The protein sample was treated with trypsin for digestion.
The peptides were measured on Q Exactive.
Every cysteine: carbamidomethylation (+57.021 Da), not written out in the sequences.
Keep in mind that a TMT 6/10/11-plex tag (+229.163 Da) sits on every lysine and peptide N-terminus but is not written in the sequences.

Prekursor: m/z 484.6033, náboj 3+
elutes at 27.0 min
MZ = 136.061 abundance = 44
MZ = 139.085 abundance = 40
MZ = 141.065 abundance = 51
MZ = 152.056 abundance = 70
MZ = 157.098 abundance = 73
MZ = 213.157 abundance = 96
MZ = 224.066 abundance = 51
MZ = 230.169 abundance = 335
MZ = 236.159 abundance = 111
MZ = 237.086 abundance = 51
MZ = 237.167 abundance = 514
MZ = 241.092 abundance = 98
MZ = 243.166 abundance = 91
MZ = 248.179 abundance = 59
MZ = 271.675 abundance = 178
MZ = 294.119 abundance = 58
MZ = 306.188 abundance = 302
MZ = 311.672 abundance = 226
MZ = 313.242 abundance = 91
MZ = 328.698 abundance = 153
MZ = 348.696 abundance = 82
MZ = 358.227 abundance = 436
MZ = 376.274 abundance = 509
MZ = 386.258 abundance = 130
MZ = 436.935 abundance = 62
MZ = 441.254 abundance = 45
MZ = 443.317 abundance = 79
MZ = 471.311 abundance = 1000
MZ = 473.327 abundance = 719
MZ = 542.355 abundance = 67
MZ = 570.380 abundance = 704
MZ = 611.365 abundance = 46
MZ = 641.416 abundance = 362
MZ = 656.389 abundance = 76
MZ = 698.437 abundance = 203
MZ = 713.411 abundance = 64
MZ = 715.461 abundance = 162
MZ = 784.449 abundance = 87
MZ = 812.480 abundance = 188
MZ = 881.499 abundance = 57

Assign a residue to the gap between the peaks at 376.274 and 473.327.
The observed gap, 97.053, agrees with the residue mass of proline (P), 97.053.

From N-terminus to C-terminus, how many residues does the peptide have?
Residue count: 9.

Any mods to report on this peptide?
Yes, modified as follows: phosphorylation on S7.

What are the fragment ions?
y1+: 376.274
y2+: 473.327
y2++: 237.167
b1+: 358.227
b2+: 471.311
b3+: 570.380
b4+: 641.416
b5+: 698.437
b6+: 812.480
y3-H3PO4++: 271.675
y4-H3PO4+: 656.389
y4-H3PO4++: 328.698
y5-H3PO4+: 713.411
y6-H3PO4+: 784.449
b7-H3PO4+: 881.499
a2+: 443.317
internal-LV: 213.157
cleaved tag: 230.169

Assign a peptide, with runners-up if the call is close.
QLVAGNS(+79.97)PK
ID confidence: firm

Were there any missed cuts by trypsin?
None present.